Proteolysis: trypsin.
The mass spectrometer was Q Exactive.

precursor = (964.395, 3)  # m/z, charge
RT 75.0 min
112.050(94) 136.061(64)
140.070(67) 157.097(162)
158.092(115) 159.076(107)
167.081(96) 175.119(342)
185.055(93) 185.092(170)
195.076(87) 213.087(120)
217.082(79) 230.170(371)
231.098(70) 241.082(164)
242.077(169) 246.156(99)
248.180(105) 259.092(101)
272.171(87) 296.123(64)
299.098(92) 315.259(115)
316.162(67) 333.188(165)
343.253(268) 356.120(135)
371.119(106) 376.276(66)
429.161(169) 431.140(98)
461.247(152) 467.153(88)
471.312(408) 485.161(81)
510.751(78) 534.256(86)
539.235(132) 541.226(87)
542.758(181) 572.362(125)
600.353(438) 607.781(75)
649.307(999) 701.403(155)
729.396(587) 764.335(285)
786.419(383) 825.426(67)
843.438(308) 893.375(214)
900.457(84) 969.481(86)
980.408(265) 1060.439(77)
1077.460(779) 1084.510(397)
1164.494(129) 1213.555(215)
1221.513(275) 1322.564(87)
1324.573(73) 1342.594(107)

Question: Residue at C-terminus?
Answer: That is arginine (R).

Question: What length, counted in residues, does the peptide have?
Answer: 25 residues long.

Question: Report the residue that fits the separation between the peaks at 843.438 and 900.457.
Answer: The residue mass of glycine (G) is 57.021, which matches the gap of 57.019.

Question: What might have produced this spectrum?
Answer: (tmt)-LQEEGGGS(ph)DEEETGSPSEDGMQSAR
Confidence: 99%

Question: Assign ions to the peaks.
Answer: 649.307 (y6); 1077.460 (y10); 729.396 (b4); 600.353 (b3); 471.312 (b2); 1084.510 (b9-H3PO4); 786.419 (b5); 230.170 (intact tag); 175.119 (y1); 843.438 (b6); 764.335 (y7); 1221.513 (y12); 343.253 (b1); 980.408 (y9); 1213.555 (b10-H3PO4); 893.375 (y8); 185.092 (int(SP)); 429.161 (int(PSED)); 333.188 (y3); 241.082 (int(EE-H2O)); 157.097 (int(SP-CO)); 701.403 (a4); 461.247 (y4); 539.235 (y10++); 1164.494 (y11); 572.362 (a3); 213.087 (int(ET-H2O)); 315.259 (a1); 158.092 (y1-NH3); 1342.594 (b11-H3PO4); 159.076 (int(TG)); 259.092 (int(EE)); 246.156 (y2); 167.081 (int(SP-H2O)); 1322.564 (y13); 969.481 (b8-H3PO4); 900.457 (b7); 217.082 (int(SE)); 1060.439 (y10-NH3); 231.098 (int(ET)); 316.162 (y3-NH3); 825.426 (b6-H2O)

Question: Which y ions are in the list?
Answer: y1, y2, y3, y4, y6, y7, y8, y9, y10, y11, y12 and y13.

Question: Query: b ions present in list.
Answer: b1, b2, b3, b4, b5, b6 and b7.

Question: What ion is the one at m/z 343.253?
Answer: m/z 343.253: b1, the first residue (L), charge 1+.